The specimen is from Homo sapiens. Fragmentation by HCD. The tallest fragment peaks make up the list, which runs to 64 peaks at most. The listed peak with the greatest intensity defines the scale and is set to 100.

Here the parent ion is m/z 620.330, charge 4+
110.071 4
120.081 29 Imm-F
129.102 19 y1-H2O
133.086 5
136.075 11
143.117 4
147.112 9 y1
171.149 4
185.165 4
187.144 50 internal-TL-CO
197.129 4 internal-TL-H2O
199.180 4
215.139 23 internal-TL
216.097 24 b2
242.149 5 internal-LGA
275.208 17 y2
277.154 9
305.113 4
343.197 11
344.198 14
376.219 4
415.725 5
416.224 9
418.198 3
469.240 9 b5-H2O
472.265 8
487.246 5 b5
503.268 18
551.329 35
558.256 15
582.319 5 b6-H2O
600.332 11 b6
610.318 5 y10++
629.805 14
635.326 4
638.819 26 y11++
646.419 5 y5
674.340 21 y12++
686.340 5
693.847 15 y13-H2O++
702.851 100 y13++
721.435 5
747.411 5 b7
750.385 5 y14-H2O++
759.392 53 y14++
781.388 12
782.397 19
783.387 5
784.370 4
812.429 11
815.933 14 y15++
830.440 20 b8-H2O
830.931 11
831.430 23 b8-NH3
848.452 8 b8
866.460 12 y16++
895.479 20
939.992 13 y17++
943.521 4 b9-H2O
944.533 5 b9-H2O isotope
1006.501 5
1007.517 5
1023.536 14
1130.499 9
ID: SQTGIIFTLLGAGGEEEEKKDKK - 99%
Modified residues: none
Elemental formula: C108H180N28O38
Measured neutral mass: 2477.291 Da
Order taken from the database: S1-Q2, T3-I5, G14-E18, K19-D21